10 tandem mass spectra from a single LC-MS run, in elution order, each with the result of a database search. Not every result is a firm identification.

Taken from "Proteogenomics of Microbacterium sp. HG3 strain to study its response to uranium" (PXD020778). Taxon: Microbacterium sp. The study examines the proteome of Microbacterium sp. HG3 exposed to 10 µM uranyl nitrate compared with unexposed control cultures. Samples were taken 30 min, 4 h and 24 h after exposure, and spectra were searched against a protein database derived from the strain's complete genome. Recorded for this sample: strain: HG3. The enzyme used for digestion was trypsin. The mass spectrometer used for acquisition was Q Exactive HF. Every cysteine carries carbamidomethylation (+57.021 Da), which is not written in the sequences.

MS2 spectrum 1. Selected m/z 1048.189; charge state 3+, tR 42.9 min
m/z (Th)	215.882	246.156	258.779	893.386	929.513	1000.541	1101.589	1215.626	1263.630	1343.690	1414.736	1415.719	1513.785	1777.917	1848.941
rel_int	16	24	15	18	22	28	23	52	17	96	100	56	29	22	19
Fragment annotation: y2 +AR at 246.156, y8 at 929.513, y9 +A at 1000.541, y10 +T at 1101.589, y11 +N at 1215.626, y13 +GA at 1343.690, y14 +A at 1414.736, y15 +V at 1513.785, y17 +TY at 1777.917, y18 +A at 1848.941
Rank 1: IM[Oxidation]ELHHDKHHATYVAGANTALEQLAEAR
Estimated confidence: fairly high
Elemental formula: C135H212N42O43S
Share of listed intensity explained: 77%
Bond coverage: 10 of 27
Neutral mass: 3141.545 Da

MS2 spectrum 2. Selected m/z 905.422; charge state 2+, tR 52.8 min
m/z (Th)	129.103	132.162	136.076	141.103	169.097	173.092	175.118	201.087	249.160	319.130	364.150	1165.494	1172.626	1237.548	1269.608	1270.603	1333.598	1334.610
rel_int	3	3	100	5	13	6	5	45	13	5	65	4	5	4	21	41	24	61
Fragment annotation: y1 +R at 175.118, y10 at 1165.494, y12 +PA at 1333.598, b2 +AE at 201.087, b3 +Y at 364.150, y12-64 at 1269.608, a2 at 173.092, int. PA-28 at 141.103, int. PA at 169.097, imm. Y at 136.076
Rank 1: AEYIPATDDEAM[Oxidation]QALR
Estimated confidence: fairly high
Elemental formula: C76H120N20O29S
Share of listed intensity explained: 68%
Bond coverage: 5 of 15
Source protein: Tryptophan synthase beta chain (trpB, A0AAJ5VEG7)
Protein positions: 325-340
Neutral mass: 1808.829 Da

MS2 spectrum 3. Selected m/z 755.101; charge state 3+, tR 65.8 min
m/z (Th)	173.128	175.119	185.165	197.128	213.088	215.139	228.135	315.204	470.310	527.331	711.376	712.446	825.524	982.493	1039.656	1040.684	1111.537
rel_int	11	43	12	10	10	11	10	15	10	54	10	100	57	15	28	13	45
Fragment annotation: y1 +R at 175.119, y4 +PVV at 470.310, y5 +G at 527.331, y7 +GK at 712.446, y8 +I at 825.524, y10 +TL at 1039.656, b9 at 982.493, b10 +E at 1111.537, b13-17^2 at 711.376, int. PV at 197.128, int. PD at 213.088, int. LT at 215.139
Rank 1: NGRIPDETVELTLIGKGPVVR
Estimated confidence: fairly high
Elemental formula: C99H171N29O31
Share of listed intensity explained: 87%
Bond coverage: 8 of 20
Neutral mass: 2262.281 Da

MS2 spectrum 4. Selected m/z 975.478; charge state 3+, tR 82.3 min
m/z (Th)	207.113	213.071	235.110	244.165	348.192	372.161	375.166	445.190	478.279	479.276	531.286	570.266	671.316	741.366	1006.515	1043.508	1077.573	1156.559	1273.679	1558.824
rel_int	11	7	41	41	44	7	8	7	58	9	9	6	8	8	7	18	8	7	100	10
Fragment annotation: y2 +PK at 244.165, y4 +PH at 478.279, y10 at 1043.508, b2 +YA at 235.110, b3 +L at 348.192, a2 at 207.113, int. TSW at 375.166
Rank 1: YALITSWTSGPELDAYIAANHGDPHPK
Estimated confidence: low
Neutral mass: 2923.412 Da

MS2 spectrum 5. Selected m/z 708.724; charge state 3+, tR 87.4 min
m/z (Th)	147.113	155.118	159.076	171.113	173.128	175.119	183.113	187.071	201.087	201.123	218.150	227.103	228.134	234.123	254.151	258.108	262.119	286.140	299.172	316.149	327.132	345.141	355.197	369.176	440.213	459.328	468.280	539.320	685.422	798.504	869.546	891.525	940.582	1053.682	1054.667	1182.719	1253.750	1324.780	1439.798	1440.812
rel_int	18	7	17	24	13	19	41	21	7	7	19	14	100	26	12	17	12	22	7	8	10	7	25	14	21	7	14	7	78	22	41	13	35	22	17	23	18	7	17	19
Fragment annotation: y1 +K at 147.113, y2 +A at 218.150, y4 +KI at 459.328, y6 +PE at 685.422, y7 +L at 798.504, y8 +A at 869.546, y9 +A at 940.582, y11 +EL at 1182.719, y12 +A at 1253.750, y13 +A at 1324.780, y14 +D at 1439.798, b3 +GAV at 228.134, b4 +A at 299.172, y2-17 at 201.123, int. AS at 159.076, int. AV at 171.113, int. AD at 187.071, int. AE at 201.087, int. PE at 227.103, int. ADA at 258.108, int. VAD at 286.140, int. SLD at 316.149, int. ADAS at 345.141, int. PEK at 355.197, int. LPEK at 468.280, int. PEKIA at 539.320, y14 isotope at 1440.812
Rank 1: GAVADASLDAAELAALPEKIAK
Estimated confidence: high
Elemental formula: C93H158N24O32
Share of listed intensity explained: 72%
Bond coverage: 13 of 21
Neutral mass: 2123.150 Da

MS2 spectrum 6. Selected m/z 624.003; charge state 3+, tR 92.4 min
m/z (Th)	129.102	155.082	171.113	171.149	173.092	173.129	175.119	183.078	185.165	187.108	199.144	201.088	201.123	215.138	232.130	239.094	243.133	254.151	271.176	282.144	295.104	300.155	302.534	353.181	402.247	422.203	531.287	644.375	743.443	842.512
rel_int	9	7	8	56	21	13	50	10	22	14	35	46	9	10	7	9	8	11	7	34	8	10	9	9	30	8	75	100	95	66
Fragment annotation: y1 +R at 175.119, y3 +NL at 402.247, y4 +E at 531.287, y5 +I at 644.375, y6 +V at 743.443, y7 +V at 842.512, b2 +EA at 201.088, b3 +V at 300.155, y2-17 at 271.176, b2-18 at 183.078, b3-18 at 282.144, b4-18 at 353.181, a2 at 173.092, int. AV at 171.113, int. VV-28 at 171.149, int. SL-28 at 173.129, int. VV at 199.144, int. SL at 201.123, int. LE-28 at 215.138, int. LE at 243.133
Rank 1: EAVASLEDGGVVVIENLR
Estimated confidence: fairly high
Elemental formula: C80H136N22O29
Share of listed intensity explained: 87%
Bond coverage: 8 of 17
Neutral mass: 1868.987 Da

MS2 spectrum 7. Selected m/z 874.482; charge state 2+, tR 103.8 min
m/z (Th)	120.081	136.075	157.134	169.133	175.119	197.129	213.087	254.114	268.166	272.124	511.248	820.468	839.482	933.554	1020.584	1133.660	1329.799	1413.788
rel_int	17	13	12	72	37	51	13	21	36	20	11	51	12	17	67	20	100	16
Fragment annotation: y1 +R at 175.119, y8 at 820.468, y9 +I at 933.554, y10 +S at 1020.584, y11 +L at 1133.660, y13 +PV at 1329.799, b3-18 at 272.124, int. PV-28 at 169.133, int. PV at 197.129, imm. F at 120.081
Rank 1: STTEPVLSISGLAVAFR
Estimated confidence: fairly high
Elemental formula: C78H130N20O25
Share of listed intensity explained: 77%
Bond coverage: 6 of 16
Neutral mass: 1746.949 Da

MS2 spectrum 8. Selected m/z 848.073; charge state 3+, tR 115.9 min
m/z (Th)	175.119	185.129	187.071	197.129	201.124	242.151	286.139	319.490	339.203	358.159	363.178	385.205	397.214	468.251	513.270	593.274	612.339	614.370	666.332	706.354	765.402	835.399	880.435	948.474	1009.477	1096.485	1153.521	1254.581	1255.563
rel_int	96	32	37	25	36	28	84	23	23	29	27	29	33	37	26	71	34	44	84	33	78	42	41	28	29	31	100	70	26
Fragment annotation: y1 +R at 175.119, y5 at 666.332, y6 +V at 765.402, y7 +D at 880.435, y8 +E at 1009.477, y10 +GS at 1153.521, y11 +T at 1254.581, b2 +AL at 185.129, b3 +G at 242.151, b6 +EAA at 513.270, b7 +V at 612.339
Rank 1: ALGEAAVIDPGM[Oxidation]FTGSEDVSWFAR
Estimated confidence: high
Elemental formula: C113H168N28O37S
Share of listed intensity explained: 48%
Bond coverage: 11 of 23
Neutral mass: 2541.197 Da
Likely co-fragmented peptide: EGVVTVEESQTFGTELELTEGMR, 3+, precursor 847.74. Ions: b2 at 187.071, b3 at 286.139, y5 at 593.274, y6 at 706.354, y7 at 835.399

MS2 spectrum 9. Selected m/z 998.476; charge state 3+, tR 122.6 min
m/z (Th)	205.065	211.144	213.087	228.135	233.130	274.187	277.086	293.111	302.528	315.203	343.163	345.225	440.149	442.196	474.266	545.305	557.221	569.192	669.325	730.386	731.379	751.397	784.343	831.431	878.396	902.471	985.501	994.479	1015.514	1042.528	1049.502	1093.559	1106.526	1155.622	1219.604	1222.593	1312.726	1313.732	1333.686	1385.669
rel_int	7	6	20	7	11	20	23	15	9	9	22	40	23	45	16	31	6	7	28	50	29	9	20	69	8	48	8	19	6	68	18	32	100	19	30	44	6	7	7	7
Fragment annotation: y2 +VR at 274.187, y3 +A at 345.225, y4 +E at 474.266, y5 +A at 545.305, y7 +GQ at 730.386, y8 +T at 831.431, y9 +A at 902.471, y10 +M[Oxidation] at 1049.502, y11 +G at 1106.526, y12 +L at 1219.604, b3 +GVA at 228.135, b4 +D at 343.163, b8 at 669.325, b9 +D at 784.343, b11 +PL at 994.479, b12 +V at 1093.559, b13 +E at 1222.593, b14 +Y at 1385.669, y10-64 at 985.501, y11-64 at 1042.528, int. GM[Oxidation] at 205.065, int. PL at 211.144, int. DP at 213.087, int. EM[Oxidation] at 277.086, int. EY at 293.111, int. YEM[Oxidation] at 440.149, int. PTGAD at 442.196, int. EYEM[Oxidation] at 569.192
Rank 1: GVADPTGADPLVEYEM[Oxidation]LLGM[Oxidation]ATGQAEAVR
Estimated confidence: high
Elemental formula: C127H205N33O46S2
Share of listed intensity explained: 87%
Bond coverage: 18 of 28
Neutral mass: 2992.406 Da

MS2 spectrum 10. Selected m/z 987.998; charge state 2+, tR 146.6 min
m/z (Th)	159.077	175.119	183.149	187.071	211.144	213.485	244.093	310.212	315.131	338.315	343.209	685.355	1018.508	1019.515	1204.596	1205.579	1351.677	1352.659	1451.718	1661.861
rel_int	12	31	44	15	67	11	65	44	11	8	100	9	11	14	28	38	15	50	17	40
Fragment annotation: y1 +R at 175.119, y3 +PA at 343.209, y7 at 685.355, y9 +FW at 1018.508, y10 +W at 1204.596, y11 +F at 1351.677, b2 +DA at 187.071, b3 +G at 244.093, b4 +A at 315.131, a2 at 159.077, int. PL-28 at 183.149, int. PL at 211.144, int. PLV at 310.212, y9 isotope at 1019.515
Rank 1: DAGAPLVFWFWGGIDPAR
Estimated confidence: high
Elemental formula: C96H131N23O23
Share of listed intensity explained: 74%
Bond coverage: 9 of 17
Neutral mass: 1973.981 Da